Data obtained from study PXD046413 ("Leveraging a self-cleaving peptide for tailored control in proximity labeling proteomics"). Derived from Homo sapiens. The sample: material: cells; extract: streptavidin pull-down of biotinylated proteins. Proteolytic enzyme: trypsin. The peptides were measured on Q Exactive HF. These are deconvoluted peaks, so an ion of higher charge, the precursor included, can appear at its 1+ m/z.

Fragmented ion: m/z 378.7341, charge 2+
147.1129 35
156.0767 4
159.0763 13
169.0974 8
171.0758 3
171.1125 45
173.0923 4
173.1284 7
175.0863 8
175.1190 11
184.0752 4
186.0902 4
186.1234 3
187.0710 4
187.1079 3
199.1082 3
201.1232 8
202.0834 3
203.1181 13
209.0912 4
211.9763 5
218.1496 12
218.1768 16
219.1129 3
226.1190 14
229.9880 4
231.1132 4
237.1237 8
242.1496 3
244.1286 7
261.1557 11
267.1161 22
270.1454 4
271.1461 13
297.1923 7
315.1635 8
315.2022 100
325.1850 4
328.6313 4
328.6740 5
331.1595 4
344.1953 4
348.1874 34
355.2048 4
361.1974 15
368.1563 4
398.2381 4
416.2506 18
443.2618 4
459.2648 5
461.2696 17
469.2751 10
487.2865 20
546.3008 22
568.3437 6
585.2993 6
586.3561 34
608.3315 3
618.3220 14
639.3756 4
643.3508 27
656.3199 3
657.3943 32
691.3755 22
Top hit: VAVATPAK
ID confidence: high, 99%
PTMs: none
Elemental formula: C34H61N9O10
Calculated monoisotopic mass: 755.4541 Da
Bonds covered: 7 of 7
Measured neutral mass: 755.454 Da
Annotated peaks:
147.1129  y1
169.0974  internal PA
171.1125  b2
173.0923  internal AT
199.1082  internal TP
201.1232  y2-NH3
218.1496  y2
242.1496  internal AVA
270.1454  internal ATP
297.1923  y3-H2O
315.2022  y3
398.2381  y4-H2O
416.2506  y4
469.2751  y5-H2O
487.2865  y5
568.3437  y6-H2O
586.3561  y6
639.3756  y7-H2O
657.3943  y7